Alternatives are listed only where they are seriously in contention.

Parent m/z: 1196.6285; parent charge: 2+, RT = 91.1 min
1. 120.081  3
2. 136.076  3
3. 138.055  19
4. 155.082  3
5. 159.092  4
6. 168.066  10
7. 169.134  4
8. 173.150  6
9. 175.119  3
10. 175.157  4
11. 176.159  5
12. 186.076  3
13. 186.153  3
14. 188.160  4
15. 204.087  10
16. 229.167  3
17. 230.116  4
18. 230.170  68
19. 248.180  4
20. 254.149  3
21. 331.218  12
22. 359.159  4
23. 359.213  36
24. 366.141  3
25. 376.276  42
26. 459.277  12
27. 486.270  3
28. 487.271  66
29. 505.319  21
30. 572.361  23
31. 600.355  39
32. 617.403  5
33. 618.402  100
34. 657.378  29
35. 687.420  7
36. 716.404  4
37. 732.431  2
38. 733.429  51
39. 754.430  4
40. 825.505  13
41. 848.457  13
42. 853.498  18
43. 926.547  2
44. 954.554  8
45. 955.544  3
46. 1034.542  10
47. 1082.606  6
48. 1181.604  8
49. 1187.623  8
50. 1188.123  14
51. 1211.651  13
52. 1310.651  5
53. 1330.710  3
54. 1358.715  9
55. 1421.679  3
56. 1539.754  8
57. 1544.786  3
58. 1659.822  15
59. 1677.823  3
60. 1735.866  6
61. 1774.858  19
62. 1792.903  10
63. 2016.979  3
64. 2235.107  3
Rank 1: (tmt)-EQIGPVTQEFWDN(deam)LEK(tmt), 50%; alternatively (tmt)-EQLGPVTQEFWDN(deam)LEK(tmt), 50%
Matched peaks (first sequence): 618.402 (y3) | 230.170 (cleaved tag) | 487.271 (b2) | 733.429 (y4) | 376.276 (y1) | 600.355 (b3) | 359.213 (b1) | 657.378 (b4) | 572.361 (a3) | 505.319 (y2) | 1774.858 (b13) | 853.498 (b6) | 1659.822 (b12) | 1188.123 (prec-17(2+)) | 825.505 (a6) | 848.457 (y5) | 1211.651 (b9) | 459.277 (a2) | 331.218 (a1) | 1792.903 (y13) | 1034.542 (y6) | 1358.715 (b10) | 1181.604 (y7) | 1187.623 (prec-18(2+)) | 954.554 (b7) | 1539.754 (y10) | 1735.866 (y12) | 1082.606 (b8) | 1310.651 (y8) | 716.404 (y4-17) | 359.159 (int. TQE) | 230.116 (int. TQ) | 159.092 (immonium W) | 754.430 (b5) | 254.149 (int. GPV) | 2016.979 (b15) | 120.081 (immonium F) | 1421.679 (y9-17) | 155.082 (int. GP) | 1544.786 (b11) | 926.547 (a7)

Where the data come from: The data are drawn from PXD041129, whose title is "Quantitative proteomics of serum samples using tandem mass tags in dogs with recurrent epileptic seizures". Organism(s): Canis lupus. Sample conditions: material: serum. The peptides come from proteins digested with trypsin. Instrument: Q Exactive.